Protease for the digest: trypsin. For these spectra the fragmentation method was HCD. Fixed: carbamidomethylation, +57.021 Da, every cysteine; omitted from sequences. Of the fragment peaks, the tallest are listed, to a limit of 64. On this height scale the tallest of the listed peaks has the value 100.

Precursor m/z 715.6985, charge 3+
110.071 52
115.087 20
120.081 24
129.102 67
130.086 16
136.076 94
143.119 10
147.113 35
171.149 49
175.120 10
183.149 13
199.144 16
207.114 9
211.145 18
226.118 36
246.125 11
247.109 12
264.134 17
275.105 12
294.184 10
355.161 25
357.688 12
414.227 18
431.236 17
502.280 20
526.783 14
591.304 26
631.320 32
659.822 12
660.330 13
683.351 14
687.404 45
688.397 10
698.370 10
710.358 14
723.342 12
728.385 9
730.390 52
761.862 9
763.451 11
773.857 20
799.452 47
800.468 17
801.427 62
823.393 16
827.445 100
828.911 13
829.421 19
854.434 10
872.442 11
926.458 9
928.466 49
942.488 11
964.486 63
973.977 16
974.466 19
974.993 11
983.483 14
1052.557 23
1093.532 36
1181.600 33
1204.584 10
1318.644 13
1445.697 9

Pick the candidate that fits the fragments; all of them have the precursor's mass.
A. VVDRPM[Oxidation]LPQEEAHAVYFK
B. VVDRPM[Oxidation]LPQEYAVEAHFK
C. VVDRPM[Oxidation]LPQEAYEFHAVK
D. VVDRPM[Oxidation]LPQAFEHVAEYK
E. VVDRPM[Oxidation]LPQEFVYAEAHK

Choice B, VVDRPM[Oxidation]LPQEYAVEAHFK. Compare the matched b and y ions: 16 for A, 21 for B, 15 for C, 11 for D and 14 for E.

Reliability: 99%
Ions assigned:
  147.113 y1
  294.184 y2
  431.236 y3
  502.280 y4
  631.320 y5
  730.390 y6
  801.427 y7
  964.486 y8
  1093.532 y9
  1318.644 y11
  659.822 y11(2+)
  973.977 y16(2+)
  199.144 b2
  357.688 b6(2+)
  827.445 b7
  414.227 b7(2+)
  1052.557 b9
  526.783 b9(2+)
  1181.600 b10
  591.304 b10(2+)
  926.458 b16(2+)
  129.102 y1-18
  130.086 y1-17
  763.451 b7-64
  171.149 a2
  799.452 a7
  183.149 internal LP-28
  211.145 internal LP
  226.118 internal PQ
  355.161 internal PQE
  110.071 Imm-H
  120.081 Imm-F
  136.076 Imm-Y
  660.330 y11(2+) M+1